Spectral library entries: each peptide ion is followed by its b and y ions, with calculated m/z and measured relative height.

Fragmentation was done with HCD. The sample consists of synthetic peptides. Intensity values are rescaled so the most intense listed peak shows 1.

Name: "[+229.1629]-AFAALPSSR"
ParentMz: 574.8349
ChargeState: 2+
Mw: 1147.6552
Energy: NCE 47
x: [175.119,262.151,280.164,301.207,349.183,446.236,448.276,519.313,559.320,590.350,630.357,701.394,703.434,848.462]
rel: [0.72,0.17,0.01,0.71,0.04,0.37,0.54,1.00,0.06,0.86,0.06,0.07,0.14,0.07]
ann: ["y1","y2","y5^2","b1","y3","y4","b2","b3","y5","b4","y6","y7","b5","y8"]

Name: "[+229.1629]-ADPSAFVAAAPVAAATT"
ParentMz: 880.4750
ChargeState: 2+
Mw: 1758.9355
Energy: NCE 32
x: [221.113,301.207,416.234,434.225,600.319,630.346,671.356,701.383,818.425,917.493,988.530,1059.567,1130.604,1326.725,1397.763,1468.800]
rel: [0.05,0.02,0.40,0.02,0.02,0.10,0.15,0.02,0.28,0.21,0.22,0.46,1.00,0.05,0.04,0.02]
ann: ["y2","b1","b2","y5","b4","y7","b5","y8","b6","b7","b8","b9","b10","b12","b13","b14"]

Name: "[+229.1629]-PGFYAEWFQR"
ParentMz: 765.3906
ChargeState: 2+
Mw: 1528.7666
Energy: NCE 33
x: [175.119,303.178,327.223,384.244,450.246,531.313,602.283,636.325,694.376,765.368,836.405,894.456,999.468,1080.535,1146.537,1203.558,1227.604,1355.662]
rel: [0.06,0.01,0.01,0.02,0.01,0.02,0.01,0.04,0.02,1.00,0.01,0.05,0.01,0.02,0.01,0.01,0.01,0.01]
ann: ["y1","y2","b1","b2","y3","b3","y9^2","y4","b4","y5","y6","b6","y7","b7","y8","y9","b8","b9"]

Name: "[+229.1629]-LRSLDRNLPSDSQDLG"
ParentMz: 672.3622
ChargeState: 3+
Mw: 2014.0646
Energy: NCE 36
x: [189.123,250.181,293.697,343.254,407.753,485.803,542.825,599.367,691.409,748.923,792.439,814.498,856.468,913.982]
rel: [0.23,0.03,0.03,0.03,0.25,0.08,0.12,0.12,0.05,0.75,0.18,0.15,0.15,1.00]
ann: ["y2","b2^2","b3^2","b1","b5^2","b6^2","b7^2","b8^2","b10^2","b11^2","b12^2","b5","b13^2","b14^2"]

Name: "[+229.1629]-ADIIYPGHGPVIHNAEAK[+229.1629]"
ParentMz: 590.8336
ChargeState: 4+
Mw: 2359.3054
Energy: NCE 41
x: [301.207,376.276,416.234,447.313,449.751,486.939,506.293,519.290,529.318,548.803,576.355,577.314,604.353,625.840,632.864,642.402,647.393,675.374,701.394,729.904,731.916,761.435,778.431,805.466,857.467,898.494,902.518,959.540,1011.578,1096.599,1207.700,1264.721]
rel: [0.07,0.51,0.85,0.38,0.10,0.01,0.02,0.02,1.00,0.06,0.27,0.13,0.04,0.03,0.07,0.76,0.30,0.12,0.06,0.02,0.04,0.32,0.07,0.29,0.02,0.18,0.02,0.13,0.05,0.02,0.02,0.02]
ann: ["b1","y1","b2","y2","y6^2","y12^3","y7^2","y13^3","b3","b8^2","y3","b9^2","y9^2","b10^2","y10^2","b4","y4","b11^2","y11^2","y12^2","b12^2","y5","y13^2","b5","b14^2","y6","b6","b7","y7","b8","y9","y10"]

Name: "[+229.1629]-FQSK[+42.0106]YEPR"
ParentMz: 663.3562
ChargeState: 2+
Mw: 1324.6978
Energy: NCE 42
x: [175.119,272.172,377.239,401.214,505.297,592.329,762.435,821.415,925.498,949.474,1054.541,1151.593]
rel: [0.39,1.00,0.15,0.01,0.11,0.10,0.12,0.02,0.04,0.02,0.01,0.02]
ann: ["y1","y2","b1","y3","b2","b3","b4","y6","b5","y7","b6","b7"]

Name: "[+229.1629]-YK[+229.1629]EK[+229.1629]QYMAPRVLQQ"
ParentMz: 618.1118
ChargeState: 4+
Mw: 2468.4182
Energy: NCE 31
x: [147.076,375.749,412.935,440.271,455.622,509.976,553.656,577.335,661.720,693.071,694.743,732.437,740.441,775.124,795.953,811.478,829.981,865.499,942.519]
rel: [0.64,0.12,0.13,0.21,0.47,0.62,0.88,1.00,0.18,0.16,0.15,0.23,0.40,1.00,0.14,0.23,0.08,0.10,0.17]
ann: ["y1","b2^2","b4^3","b3^2","b5^3","b6^3","b7^3","b8^3","b10^3","y13^3","b11^3","b12^3","y6","b13^3","y11^2","y7","b7^2","b8^2","y8"]

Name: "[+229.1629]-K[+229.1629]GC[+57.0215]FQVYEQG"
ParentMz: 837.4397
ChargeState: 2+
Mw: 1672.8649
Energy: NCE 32
x: [204.098,333.140,496.204,540.307,587.428,589.841,644.450,671.373,735.894,799.924,804.480,951.549,1079.607,1178.676,1341.739,1470.781]
rel: [0.09,0.02,0.01,1.00,0.05,0.68,0.02,0.37,0.41,0.13,0.02,0.05,0.16,0.10,0.03,0.02]
ann: ["y2","y3","y4","b5^2","b1","b6^2","b2","b7^2","b8^2","b9^2","b3","b4","b5","b6","b7","b8"]

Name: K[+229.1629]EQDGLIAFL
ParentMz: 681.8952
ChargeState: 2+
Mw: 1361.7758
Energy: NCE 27
x: [132.102,279.170,350.207,450.753,463.292,487.308,507.295,542.814,576.376,615.366,616.348,730.393,787.415,900.499,1013.583,1084.620]
rel: [0.10,0.70,0.20,0.61,0.10,0.16,0.82,1.00,0.10,0.19,0.47,0.13,0.15,0.78,0.57,0.70]
ann: ["y1","y2","y3","b6^2","y4","b2","b7^2","b8^2","y5","b3","b9^2","b4","b5","b6","b7","b8"]

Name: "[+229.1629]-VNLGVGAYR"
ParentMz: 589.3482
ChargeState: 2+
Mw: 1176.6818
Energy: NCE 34
x: [175.119,329.239,338.182,443.282,466.241,556.366,565.309,613.387,622.331,712.456,735.415,769.477,840.514,849.458,1003.577]
rel: [1.00,0.68,0.08,0.35,0.14,0.23,0.06,0.59,0.47,0.40,0.22,0.54,0.75,0.80,0.27]
ann: ["y1","b1","y2","b2","y4","b3","y5","b4","y6","b5","y7","b6","b7","y8","b8"]

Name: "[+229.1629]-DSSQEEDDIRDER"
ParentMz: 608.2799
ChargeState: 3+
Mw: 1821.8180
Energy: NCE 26
x: [175.119,304.162,344.690,345.197,402.204,419.188,459.717,519.261,524.239,647.320,702.826,739.821,760.339,776.362,824.860,905.405,1020.432,1135.459]
rel: [0.06,0.51,0.32,0.10,0.08,0.01,0.04,0.01,0.05,0.02,0.01,0.02,1.00,0.04,0.10,0.02,0.04,0.13]
ann: ["y1","y2","y5^2","b1","y6^2","y3","y7^2","b3","y8^2","b4","b10^2","y12^2","b11^2","b5","b12^2","b6","b7","b8"]

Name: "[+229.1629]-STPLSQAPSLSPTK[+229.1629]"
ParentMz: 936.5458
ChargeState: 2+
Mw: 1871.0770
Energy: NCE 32
x: [317.202,376.276,418.250,477.323,479.792,515.303,574.376,628.387,661.408,715.419,727.924,774.492,778.448,843.477,861.524,914.514,958.577,1029.614,1098.599,1157.673,1211.683,1244.705,1298.715,1357.789,1454.842,1496.816,1555.889]
rel: [0.33,0.35,0.80,0.04,0.02,0.02,1.00,0.28,0.51,0.22,0.06,0.09,0.02,0.40,0.07,0.65,0.78,0.23,0.05,0.05,0.07,0.10,0.11,0.02,0.14,0.01,0.02]
ann: ["b1","y1","b2","y2","y7^2","b3","y3","b4","y4","b5","y12^2","y5","y13^2","b6","y6","b7","y7","y8","b9","y9","b10","y10","b11","y11","y12","b13","y13"]